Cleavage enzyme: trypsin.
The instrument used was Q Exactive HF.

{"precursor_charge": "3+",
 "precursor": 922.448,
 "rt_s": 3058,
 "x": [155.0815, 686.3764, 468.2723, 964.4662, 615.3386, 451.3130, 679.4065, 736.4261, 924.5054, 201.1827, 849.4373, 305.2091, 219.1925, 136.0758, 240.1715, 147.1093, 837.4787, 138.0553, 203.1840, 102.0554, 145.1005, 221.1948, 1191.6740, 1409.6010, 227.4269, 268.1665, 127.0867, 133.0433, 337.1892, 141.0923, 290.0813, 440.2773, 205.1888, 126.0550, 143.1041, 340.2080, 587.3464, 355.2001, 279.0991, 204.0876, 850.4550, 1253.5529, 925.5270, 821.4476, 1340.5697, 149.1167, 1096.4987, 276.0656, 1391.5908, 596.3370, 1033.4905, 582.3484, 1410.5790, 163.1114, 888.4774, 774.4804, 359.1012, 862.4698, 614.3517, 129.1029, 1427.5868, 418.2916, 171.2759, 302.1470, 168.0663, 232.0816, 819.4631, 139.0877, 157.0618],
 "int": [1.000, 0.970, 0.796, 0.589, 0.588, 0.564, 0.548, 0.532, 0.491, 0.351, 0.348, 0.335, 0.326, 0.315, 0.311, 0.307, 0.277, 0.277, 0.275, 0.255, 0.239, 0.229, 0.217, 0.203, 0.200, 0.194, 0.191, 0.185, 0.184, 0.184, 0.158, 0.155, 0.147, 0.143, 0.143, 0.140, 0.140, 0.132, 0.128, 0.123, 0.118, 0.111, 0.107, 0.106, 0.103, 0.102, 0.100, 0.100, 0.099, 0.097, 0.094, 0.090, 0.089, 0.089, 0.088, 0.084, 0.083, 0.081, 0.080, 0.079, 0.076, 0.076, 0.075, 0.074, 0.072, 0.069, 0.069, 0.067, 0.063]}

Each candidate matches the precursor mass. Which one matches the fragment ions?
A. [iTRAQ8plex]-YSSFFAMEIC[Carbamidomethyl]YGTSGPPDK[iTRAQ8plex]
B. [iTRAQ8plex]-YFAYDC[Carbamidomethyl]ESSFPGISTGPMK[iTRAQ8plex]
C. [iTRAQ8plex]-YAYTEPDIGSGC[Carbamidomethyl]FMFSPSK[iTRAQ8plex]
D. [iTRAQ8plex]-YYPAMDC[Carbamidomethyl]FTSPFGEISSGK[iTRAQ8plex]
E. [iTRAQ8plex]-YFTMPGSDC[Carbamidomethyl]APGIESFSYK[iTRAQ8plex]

B
Matches among the b and y ions: 2 for A, 16 for B, 2 for C, 2 for D and 3 for E.

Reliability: almost certain
Peak labels:
- int PG, 155.0815
- b3, 686.3764
- b1, 468.2723
- b5, 964.4662
- b2, 615.3386
- y1, 451.3130
- y3, 679.4065
- y4, 736.4261
- y6, 924.5054
- b4, 849.4373
- cleaved tag, 305.2091
- imm Y, 136.0758
- y5, 837.4787
- imm E, 102.0554
- y9, 1191.6740
- b9-H2O, 1409.6010
- int PG-CO, 127.0867
- imm C(cam), 133.0433
- a1, 440.2773
- y3²⁺, 340.2080
- a2, 587.3464
- a4, 821.4476
- b8, 1340.5697
- y9²⁺, 596.3370
- y2, 582.3484
- b9, 1427.5868
- int FPG, 302.1470
- y5-H2O, 819.4631